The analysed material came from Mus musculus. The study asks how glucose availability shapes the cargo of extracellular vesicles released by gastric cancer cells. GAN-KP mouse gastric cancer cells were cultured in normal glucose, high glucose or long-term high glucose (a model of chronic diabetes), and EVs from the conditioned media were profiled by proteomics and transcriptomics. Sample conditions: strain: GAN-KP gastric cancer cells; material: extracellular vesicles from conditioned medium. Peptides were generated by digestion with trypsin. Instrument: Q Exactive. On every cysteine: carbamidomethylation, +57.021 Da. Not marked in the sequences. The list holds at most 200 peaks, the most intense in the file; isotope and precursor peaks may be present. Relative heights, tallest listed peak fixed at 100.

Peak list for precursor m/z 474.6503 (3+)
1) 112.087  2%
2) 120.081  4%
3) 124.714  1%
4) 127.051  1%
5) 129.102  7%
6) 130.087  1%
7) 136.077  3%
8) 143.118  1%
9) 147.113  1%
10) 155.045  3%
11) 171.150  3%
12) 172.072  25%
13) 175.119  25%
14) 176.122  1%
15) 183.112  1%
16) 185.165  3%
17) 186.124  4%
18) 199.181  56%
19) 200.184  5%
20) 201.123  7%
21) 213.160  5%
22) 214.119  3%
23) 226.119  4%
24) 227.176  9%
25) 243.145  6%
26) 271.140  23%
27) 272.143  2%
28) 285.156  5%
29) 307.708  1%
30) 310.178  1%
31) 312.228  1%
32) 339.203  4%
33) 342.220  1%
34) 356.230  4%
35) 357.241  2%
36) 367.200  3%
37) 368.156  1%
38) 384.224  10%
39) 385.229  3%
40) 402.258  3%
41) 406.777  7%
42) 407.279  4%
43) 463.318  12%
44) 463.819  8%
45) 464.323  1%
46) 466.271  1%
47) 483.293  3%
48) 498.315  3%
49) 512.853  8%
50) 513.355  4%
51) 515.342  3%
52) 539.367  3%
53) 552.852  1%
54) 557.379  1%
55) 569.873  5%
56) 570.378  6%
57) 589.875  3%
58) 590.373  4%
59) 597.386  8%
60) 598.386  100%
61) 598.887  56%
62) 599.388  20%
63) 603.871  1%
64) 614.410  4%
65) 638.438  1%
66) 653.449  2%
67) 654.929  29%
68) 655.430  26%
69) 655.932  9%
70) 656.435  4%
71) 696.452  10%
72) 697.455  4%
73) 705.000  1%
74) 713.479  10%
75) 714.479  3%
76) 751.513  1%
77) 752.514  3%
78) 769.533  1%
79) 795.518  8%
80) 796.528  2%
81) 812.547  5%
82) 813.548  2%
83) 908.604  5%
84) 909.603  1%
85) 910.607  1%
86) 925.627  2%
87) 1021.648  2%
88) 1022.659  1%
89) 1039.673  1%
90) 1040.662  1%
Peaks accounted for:
175.12 → y1
402.26 → y3
515.34 → y4
614.41 → y5
307.71 → y5++
713.48 → y6
357.24 → y6++
812.55 → y7
406.78 → y7++
925.63 → y8
463.32 → y8++
512.85 → y9++
569.87 → y10++
598.39 → y11++
654.93 → y12++
227.18 → b2
498.32 → y4-NH3
597.39 → y5-NH3
696.45 → y6-NH3
795.52 → y7-NH3
908.60 → y8-NH3
589.88 → y11-NH3++
199.18 → a2
172.07 → internal-GN
185.17 → internal-VL-CO
186.12 → internal-NV-CO
213.16 → internal-VL
214.12 → internal-NV
271.14 → internal-GNV
285.16 → internal-LGN
312.23 → internal-VLV
384.22 → internal-LGNV
112.09 → imm. R-NH3
176.12 → y1 isotope
200.18 → a2 isotope
272.14 → internal-GNV isotope
385.23 → internal-LGNV isotope
407.28 → y7++ isotope
463.82 → y8++ isotope
464.32 → y8++ 2nd isotope
513.36 → y9++ isotope
570.38 → y10++ isotope
590.37 → y11-NH3++ isotope
598.89 → y11++ isotope
599.39 → y11++ 2nd isotope
655.43 → y12++ isotope
655.93 → y12++ 2nd isotope
656.44 → y12++ 3rd isotope
697.46 → y6-NH3 isotope
714.48 → y6 isotope
796.53 → y7-NH3 isotope
813.55 → y7 isotope
909.60 → y8-NH3 isotope
910.61 → y8-NH3 2nd isotope
Candidates:
#1 LLGNVLVVVLARR [near certain]
PTMs: none
Chemical formula: C65H120N20O15
Explained intensity: 87%
Backbone bonds with an ion: 11 of 12
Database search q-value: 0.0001
From protein: Hemoglobin fetal subunit beta (P02081)
Protein positions: 104-116
Organism: Bos taurus
Neutral mass: 1420.929 Da